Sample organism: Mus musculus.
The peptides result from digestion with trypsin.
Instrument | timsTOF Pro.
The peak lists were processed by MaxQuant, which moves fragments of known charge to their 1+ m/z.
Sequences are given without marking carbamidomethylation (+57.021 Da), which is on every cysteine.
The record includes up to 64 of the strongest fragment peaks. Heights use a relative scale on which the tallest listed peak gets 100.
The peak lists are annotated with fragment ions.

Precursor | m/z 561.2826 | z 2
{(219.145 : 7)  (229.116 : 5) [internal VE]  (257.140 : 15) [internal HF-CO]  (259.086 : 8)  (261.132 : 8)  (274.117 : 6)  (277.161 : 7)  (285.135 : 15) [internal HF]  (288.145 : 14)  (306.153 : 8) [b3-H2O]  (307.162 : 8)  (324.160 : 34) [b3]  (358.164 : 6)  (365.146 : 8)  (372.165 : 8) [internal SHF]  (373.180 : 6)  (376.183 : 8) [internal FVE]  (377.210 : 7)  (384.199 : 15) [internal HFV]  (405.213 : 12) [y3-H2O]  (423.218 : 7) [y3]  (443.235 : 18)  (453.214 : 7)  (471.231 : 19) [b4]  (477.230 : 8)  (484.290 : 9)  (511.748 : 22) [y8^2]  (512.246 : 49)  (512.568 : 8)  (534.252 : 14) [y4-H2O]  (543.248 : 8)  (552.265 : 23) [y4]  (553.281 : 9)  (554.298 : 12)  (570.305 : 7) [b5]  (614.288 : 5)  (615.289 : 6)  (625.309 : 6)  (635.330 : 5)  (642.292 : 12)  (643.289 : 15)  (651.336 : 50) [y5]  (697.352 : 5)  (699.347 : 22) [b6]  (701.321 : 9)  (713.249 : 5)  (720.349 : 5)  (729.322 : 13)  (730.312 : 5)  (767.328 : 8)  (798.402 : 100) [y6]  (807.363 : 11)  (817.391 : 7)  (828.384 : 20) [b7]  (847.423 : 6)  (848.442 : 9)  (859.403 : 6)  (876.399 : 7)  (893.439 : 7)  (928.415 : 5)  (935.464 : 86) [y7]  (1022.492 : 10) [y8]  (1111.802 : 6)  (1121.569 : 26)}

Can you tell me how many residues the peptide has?
Number of residues: 9.

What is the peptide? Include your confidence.
VSHFVEEFK - high, 99%

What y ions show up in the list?
y3, y4, y5, y6, y7 and y8.

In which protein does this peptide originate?
Heat shock 70 kDa protein 1-like (Hspa1l, P16627), residues 240 to 248; the same sequence is also encoded elsewhere (other genes: 7).

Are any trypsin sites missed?
None.

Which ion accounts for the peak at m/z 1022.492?
You are looking at y8 at m/z 1022.492, which corresponds to the last 8 residues (SHFVEEFK), charge 1+.